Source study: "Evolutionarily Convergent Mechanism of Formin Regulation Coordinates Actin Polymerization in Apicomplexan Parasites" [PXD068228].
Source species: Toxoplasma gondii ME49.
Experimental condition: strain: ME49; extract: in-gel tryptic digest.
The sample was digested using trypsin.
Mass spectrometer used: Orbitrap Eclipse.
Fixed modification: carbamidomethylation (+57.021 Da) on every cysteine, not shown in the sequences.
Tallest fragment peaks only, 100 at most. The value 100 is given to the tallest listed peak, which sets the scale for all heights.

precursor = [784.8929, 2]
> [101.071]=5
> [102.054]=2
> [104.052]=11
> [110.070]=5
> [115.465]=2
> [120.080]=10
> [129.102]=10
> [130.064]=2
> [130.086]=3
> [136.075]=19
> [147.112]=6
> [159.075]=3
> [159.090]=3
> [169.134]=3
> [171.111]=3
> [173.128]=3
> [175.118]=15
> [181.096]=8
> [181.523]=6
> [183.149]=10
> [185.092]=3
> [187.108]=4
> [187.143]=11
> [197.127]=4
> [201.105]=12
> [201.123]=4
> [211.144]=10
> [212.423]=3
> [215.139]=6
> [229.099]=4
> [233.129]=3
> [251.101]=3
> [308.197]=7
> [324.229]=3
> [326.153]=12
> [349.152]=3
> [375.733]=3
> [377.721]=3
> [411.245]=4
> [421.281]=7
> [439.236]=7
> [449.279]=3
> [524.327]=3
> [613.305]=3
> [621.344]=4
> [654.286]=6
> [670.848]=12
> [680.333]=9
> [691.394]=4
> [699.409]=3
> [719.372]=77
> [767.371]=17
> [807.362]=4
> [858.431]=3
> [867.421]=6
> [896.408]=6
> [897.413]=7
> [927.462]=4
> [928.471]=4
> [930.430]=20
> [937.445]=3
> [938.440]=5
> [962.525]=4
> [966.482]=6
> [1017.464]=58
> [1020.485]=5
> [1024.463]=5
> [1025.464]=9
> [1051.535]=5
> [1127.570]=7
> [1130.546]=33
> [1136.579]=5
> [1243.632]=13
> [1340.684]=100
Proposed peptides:
1. MPPLLSYSGPSTYR, near certain
Modifications: none
Formula: C71H109N17O21S
Calculated monoisotopic mass: 1567.7705 Da
Matched intensity: 69%
Protein's organism: Toxoplasma gondii
Neutral mass: 1567.771 Da
Marked peaks:
1340.684,y12
719.372,y13 2+
1017.464,y9
1130.546,b11
930.430,y8
136.075,imm. Y
767.371,y7
175.118,y1
1243.632,y11
201.105,a2
326.153,b3
670.848,y12 2+
104.052,imm. M
211.144,internal PL
183.149,internal PL-CO
680.333,y6
421.281,internal PPLL
308.197,internal PPL
439.236,b4
621.344,b6-H2O
411.245,a4
928.471,b9-H2O
229.099,b2
201.123,internal LS
613.305,y11-H2O 2+
173.128,internal LS-CO
251.101,internal SY
324.229,internal PLL
185.092,internal PS